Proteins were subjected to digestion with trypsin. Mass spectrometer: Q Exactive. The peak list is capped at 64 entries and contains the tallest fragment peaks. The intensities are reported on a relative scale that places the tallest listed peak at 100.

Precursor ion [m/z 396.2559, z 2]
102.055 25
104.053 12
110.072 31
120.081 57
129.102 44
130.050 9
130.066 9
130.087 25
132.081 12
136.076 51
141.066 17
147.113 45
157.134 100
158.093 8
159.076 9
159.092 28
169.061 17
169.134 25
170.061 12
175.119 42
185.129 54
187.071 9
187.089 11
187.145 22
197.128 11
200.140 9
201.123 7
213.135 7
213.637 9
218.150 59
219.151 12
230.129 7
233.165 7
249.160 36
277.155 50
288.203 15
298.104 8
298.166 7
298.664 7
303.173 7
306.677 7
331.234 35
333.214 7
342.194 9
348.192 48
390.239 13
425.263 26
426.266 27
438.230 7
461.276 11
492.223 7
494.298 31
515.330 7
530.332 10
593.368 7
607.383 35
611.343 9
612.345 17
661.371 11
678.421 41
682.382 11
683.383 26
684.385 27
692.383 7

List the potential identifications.
LALYIAK (confidence 99%)

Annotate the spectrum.
| m/z | ion |
|---|---|
| 147.113 | y1 |
| 218.150 | y2 |
| 331.234 | y3 |
| 494.298 | y4 |
| 607.383 | y5 |
| 678.421 | y6 |
| 185.129 | b2 |
| 461.276 | b4 |
| 129.102 | y1-18 |
| 130.087 | y1-17 |
| 200.140 | y2-18 |
| 201.123 | y2-17 |
| 157.134 | a2 |
| 348.192 | internal ALY |
| 390.239 | internal LYI |
| 136.076 | immonium Y |

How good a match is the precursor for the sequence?
The error is +2.5 ppm relative to the theoretical m/z of 396.2549.

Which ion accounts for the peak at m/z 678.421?
m/z 678.421: y6, the last 6 residues (ALYIAK), charge 1+.